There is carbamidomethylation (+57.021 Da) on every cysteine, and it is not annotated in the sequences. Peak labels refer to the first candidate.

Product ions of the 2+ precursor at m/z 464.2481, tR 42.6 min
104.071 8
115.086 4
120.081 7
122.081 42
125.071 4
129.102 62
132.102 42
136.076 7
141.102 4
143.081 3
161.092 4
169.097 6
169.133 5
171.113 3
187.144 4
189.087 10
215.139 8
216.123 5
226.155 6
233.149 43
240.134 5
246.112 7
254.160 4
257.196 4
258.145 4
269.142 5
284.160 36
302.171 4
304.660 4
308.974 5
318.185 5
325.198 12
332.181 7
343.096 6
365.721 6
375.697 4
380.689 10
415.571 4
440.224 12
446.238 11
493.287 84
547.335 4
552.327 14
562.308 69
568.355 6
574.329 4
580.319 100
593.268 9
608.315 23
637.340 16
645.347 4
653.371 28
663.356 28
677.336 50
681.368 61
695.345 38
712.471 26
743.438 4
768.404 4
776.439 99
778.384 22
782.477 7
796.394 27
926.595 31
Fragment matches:
| m/z | ion |
|---|---|
| 132.102 | y1 |
| 233.149 | y2 |
| 440.224 | b4 |
| 269.142 | b5++ |
| 608.315 | b6 |
| 304.660 | b6++ |
| 695.345 | b7 |
| 796.394 | b8 |
| 215.139 | y2-H2O |
| 302.171 | y3-H2O |
| 677.336 | b7-H2O |
| 778.384 | b8-H2O |
| 580.319 | a6 |
| 768.404 | a8 |
| 240.134 | int(APA) |
| 325.198 | int(PRA) |
| 493.287 | int(PRAPA) |
Interpretation: DPRAPASTL
Match confidence: almost certain
Modified residues: none | Calculated mass: 926.4821 Da | Error: -0.5 ppm | Explained intensity: 41% | Bonds covered: 5 of 8 | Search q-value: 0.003 | Organism: Homo sapiens

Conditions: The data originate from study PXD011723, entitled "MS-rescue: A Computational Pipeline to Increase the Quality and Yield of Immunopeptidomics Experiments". Species of origin: Homo sapiens. The peptides went into the measurement without being digested by a protease. The mass spectrometer used for acquisition was Orbitrap Fusion Lumos.